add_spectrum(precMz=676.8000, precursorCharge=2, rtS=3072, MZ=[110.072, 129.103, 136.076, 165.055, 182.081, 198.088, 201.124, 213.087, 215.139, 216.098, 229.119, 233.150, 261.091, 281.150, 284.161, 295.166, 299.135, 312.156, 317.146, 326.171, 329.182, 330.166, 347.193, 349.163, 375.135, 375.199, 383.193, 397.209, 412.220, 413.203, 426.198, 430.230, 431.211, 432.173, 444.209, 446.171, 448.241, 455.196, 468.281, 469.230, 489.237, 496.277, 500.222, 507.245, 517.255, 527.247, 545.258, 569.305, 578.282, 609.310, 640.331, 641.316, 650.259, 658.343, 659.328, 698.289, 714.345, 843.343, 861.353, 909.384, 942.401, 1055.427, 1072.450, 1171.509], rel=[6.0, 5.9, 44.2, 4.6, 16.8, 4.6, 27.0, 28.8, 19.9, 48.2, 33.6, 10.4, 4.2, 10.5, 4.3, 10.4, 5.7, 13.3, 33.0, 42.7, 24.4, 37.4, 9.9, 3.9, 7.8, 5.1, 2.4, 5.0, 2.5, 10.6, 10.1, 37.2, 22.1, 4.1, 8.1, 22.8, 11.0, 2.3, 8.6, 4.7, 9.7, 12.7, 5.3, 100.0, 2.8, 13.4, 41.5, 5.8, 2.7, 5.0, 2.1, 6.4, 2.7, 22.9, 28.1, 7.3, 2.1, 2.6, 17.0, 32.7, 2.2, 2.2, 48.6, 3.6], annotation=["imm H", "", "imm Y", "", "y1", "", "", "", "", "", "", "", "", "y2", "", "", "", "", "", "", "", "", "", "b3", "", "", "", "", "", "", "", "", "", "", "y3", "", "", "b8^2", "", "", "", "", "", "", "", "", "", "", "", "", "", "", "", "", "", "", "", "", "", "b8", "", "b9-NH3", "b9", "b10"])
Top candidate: NPHPYNEGYVY
Posterior probability: 0.90
Elemental formula: C63H81N15O19
Calculated mass: 1351.5833 Da
Share of listed intensity explained: 18%
Backbone bonds with an ion: 4 of 10
Source protein: ETS translocation variant 1 (ETV1, P50549)
Taxon: Homo sapiens
Order taken from the database: N1-H3, P4-G8

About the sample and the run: Species: Homo sapiens. Experimental condition: material: lung tumor tissue; clinical group: non-small cell lung carcinoma; extract: MHC class I immunoprecipitation (W6/32), eluted peptides. Proteolytic digestion was not part of the sample preparation. Instrument for these spectra: orbitrap.